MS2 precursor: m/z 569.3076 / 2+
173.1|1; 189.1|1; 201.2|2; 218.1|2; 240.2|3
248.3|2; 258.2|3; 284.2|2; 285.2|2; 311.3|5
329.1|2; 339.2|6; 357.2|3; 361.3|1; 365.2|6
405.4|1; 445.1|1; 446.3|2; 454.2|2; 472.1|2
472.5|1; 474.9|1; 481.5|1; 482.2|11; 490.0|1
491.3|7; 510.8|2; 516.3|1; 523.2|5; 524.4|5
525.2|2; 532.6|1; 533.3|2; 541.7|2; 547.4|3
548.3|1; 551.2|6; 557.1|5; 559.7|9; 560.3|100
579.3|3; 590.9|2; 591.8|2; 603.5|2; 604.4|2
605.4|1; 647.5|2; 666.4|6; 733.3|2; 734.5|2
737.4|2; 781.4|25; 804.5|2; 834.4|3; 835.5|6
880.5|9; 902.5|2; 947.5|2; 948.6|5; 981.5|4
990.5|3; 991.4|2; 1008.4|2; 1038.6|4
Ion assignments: y3 365.2, y5 579.3, y6 666.4, y7 781.4, y8 880.5, y9 981.5, y9^2 491.3, y10 1038.6, b3 258.2, b4 357.2, b5 472.1, y9-H2O^2 482.2, b3-H2O 240.2, b4-H2O 339.2, b5-H2O 454.2, p-H2O^2 560.3
Plausible peptides:
#1 VGTVDSTLFAK (firm)
Modifications: none; Chemical formula: C51H84N12O17; Calculated mass: 1136.6077 Da; Matched intensity: 62%; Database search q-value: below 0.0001; Organism: Prymnesium parvum; Stretches of unproven order: T7-L8, F9-K11

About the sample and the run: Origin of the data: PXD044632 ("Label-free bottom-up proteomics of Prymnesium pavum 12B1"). organism=Prymnesium parvum. The sample: strain: 12B1; material: lyophilized cell pellet; extract: tryptic peptides (urea/SDS lysate). The proteins underwent trypsin digestion. Instrument: Orbitrap Fusion (fragmentation by CID). Low-resolution MS/MS; allow 0.5 m/z on fragment masses.